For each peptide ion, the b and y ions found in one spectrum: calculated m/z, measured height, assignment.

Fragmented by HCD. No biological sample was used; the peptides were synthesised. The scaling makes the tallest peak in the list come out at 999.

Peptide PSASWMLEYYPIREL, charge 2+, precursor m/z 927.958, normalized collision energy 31
185.0921: 303 "b2"
256.1292: 342 "b3"
343.1612: 425 "b4"
417.2456: 145 "y3"
529.2405: 249 "b5"
530.3297: 65 "y4"
627.3824: 999 "y5"
660.2810: 236 "b6"
773.3651: 72 "b7"
790.4457: 590 "y6"
902.4077: 170 "b8"
953.5091: 620 "y7"
1082.5516: 737 "y8"
1195.6357: 792 "y9"
1228.5343: 72 "b10"
1326.6763: 601 "y10"
1512.7555: 240 "y11"
1599.7876: 139 "y12"
1670.8247: 110 "y13"

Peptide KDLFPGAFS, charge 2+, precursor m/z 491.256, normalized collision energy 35
106.0499: 387 "y1"
244.1292: 143 "b2"
253.1183: 507 "y2"
301.1708: 28 "b5^2"
324.1554: 8 "y3"
329.6816: 64 "b6^2"
357.2133: 77 "b3"
365.2001: 27 "b7^2"
381.1768: 9 "y4"
478.2296: 289 "y5"
504.2816: 247 "b4"
625.2980: 25 "y6"
658.3559: 323 "b6"
729.3930: 999 "b7"
876.4614: 133 "b8"

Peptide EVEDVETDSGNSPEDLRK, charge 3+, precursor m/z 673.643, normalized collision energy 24
147.1128: 8 "y1"
229.1183: 173 "b2"
266.1661: 3 "y4^2"
303.2139: 10 "y2"
358.1609: 25 "b3"
379.2138: 37 "y6^2"
416.2980: 40 "y3"
422.7298: 23 "y7^2"
473.1878: 51 "b4"
479.7513: 9 "y8^2"
508.2620: 40 "y9^2"
531.3250: 9 "y4"
551.7780: 107 "y10^2"
572.2562: 25 "b5"
609.2914: 149 "y11^2"
659.8153: 506 "y12^2"
701.2988: 7 "b6"
724.3366: 999 "y13^2"
757.4203: 48 "y6"
773.8708: 268 "y14^2"
831.3843: 379 "y15^2"
844.4523: 17 "y7"
895.9056: 468 "y16^2"
945.4398: 9 "y17^2"
958.4952: 7 "y8"
1015.5167: 8 "y9"
1102.5487: 15 "y10"
1217.5757: 6 "y11"
1318.6233: 4 "y12"

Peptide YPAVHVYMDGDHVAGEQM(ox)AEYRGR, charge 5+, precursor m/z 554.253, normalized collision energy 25
130.0854: 34 "y3^3"
175.1190: 70 "y1"
261.1234: 148 "b2"
276.1561: 57 "y4^2"
284.6476: 92 "b5^2"
334.1818: 101 "b6^2"
415.7134: 49 "b7^2"
462.5363: 143 "b12^3"
481.2336: 45 "b8^2"
495.5591: 97 "b13^3"
507.2405: 120 "y13^3"
513.7429: 77 "y8^2"
519.2381: 107 "b14^3"
564.5900: 208 "y15^3"
568.2878: 248 "b5"
602.9323: 100 "y16^3"
606.7750: 242 "y10^2"
624.7713: 98 "b11^2"
642.2935: 999 "y11^2"
646.6125: 462 "y17^3"
667.3562: 127 "b6"
691.8277: 226 "y12^2"
693.3008: 170 "b12^2"
700.9669: 421 "y18^3"
733.9897: 141 "y19^3"
779.6760: 91 "y20^3"
812.6989: 67 "y21^3"

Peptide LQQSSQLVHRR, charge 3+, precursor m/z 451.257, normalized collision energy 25
175.1190: 9 "y1"
234.6431: 3 "y3^2"
242.1499: 132 "b2"
284.1773: 2 "y4^2"
340.7194: 4 "y5^2"
370.2085: 11 "b3"
404.7487: 6 "y6^2"
448.2647: 27 "y7^2"
468.2790: 3 "y3"
491.7807: 170 "y8^2"
555.8100: 999 "y9^2"
567.3474: 1 "y4"
619.8392: 202 "y10^2"

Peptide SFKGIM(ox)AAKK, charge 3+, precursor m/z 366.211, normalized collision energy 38
147.1128: 999 "y1"
173.6261: 23 "y3^2"
209.1446: 36 "y4^2"
235.1077: 158 "b2"
275.2078: 769 "y2"
282.6623: 39 "y5^2"
339.2044: 85 "y6^2"
346.2449: 469 "y3"
363.2027: 86 "b3"
367.7151: 46 "y7^2"
417.2820: 659 "y4"
420.2242: 677 "b4"
431.7626: 79 "y8^2"
533.3082: 294 "b5"
564.3174: 175 "y5"
677.4014: 25 "y6"
734.4229: 200 "y7"

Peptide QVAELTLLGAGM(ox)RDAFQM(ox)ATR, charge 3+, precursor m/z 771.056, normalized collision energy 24
175.1190: 38 "y1"
228.1343: 72 "b2"
299.1714: 20 "b3"
428.2140: 26 "b4"
622.2977: 14 "y5"
658.2977: 46 "y11^2"
693.8163: 32 "y12^2"
722.3270: 233 "y13^2"
755.4298: 15 "b7"
771.9009: 999 "b15^2"
778.8690: 156 "y14^2"
835.4111: 98 "y15^2"
885.9349: 186 "y16^2"
909.4644: 14 "b17^2"
942.4769: 114 "y17^2"
1006.9982: 87 "y18^2"
1018.5006: 26 "b19^2"
1042.5168: 260 "y19^2"
1092.0510: 24 "y20^2"

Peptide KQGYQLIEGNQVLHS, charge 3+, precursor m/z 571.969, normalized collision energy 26
106.0499: 19 "y1"
243.1088: 163 "y2"
257.1608: 6 "b2"
292.1635: 11 "y5^2"
303.1557: 193 "b5^2"
349.1850: 23 "y6^2"
356.1928: 139 "y3"
359.6978: 174 "b6^2"
377.6957: 21 "y7^2"
416.2398: 65 "b7^2"
442.2170: 45 "y8^2"
455.2613: 150 "y4"
477.2456: 26 "b4"
480.7611: 33 "b8^2"
498.7591: 69 "y9^2"
509.2718: 19 "b9^2"
555.3011: 20 "y10^2"
566.2933: 76 "b10^2"
583.3198: 59 "y5"
605.3042: 410 "b5"
630.3226: 57 "b11^2"
697.3628: 103 "y6"
718.3882: 999 "b6"
754.3842: 487 "y7"
831.4723: 218 "b7"
883.4268: 722 "y8"
960.5149: 57 "b8"
996.5109: 118 "y9"
1017.5364: 17 "b9"
1109.5950: 15 "y10"

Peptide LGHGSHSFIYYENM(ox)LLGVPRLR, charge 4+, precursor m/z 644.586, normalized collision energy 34
171.1128: 265 "b2"
175.1190: 808 "y1"
288.2030: 142 "y2"
295.1457: 293 "b6^2"
308.1717: 149 "b3"
338.6617: 892 "b7^2"
412.1959: 861 "b8^2"
452.2252: 89 "b5"
462.3111: 122 "y8^2"
468.7379: 374 "b9^2"
535.8288: 125 "y9^2"
541.3569: 208 "y4"
550.2696: 216 "b10^2"
589.2841: 210 "b6"
592.8502: 395 "y10^2"
657.3715: 764 "y11^2"
697.4468: 245 "y6"
738.9032: 823 "y12^2"
820.4349: 999 "y13^2"
823.3846: 390 "b8"
876.9769: 260 "y14^2"
936.4686: 306 "b9"
1099.5320: 148 "b10"

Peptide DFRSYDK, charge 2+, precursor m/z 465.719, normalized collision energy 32
147.1128: 517 "y1"
253.6215: 6 "b4^2"
262.1397: 188 "y2"
263.1026: 50 "b2"
334.6718: 20 "y5^2"
335.1532: 10 "b5^2"
392.6667: 10 "b6^2"
408.2060: 999 "y6^2"
419.2037: 115 "b3"
425.2031: 30 "y3"
506.2358: 140 "b4"
512.2351: 82 "y4"
668.3362: 84 "y5"
669.2991: 703 "b5"
784.3260: 780 "b6"
815.4046: 11 "y6"

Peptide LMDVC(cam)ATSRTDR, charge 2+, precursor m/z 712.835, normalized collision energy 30
175.1190: 499 "y1"
360.1588: 234 "b3"
533.2589: 999 "y9^2"
590.7724: 213 "y10^2"
656.2927: 118 "y11^2"
1250.5504: 372 "b11"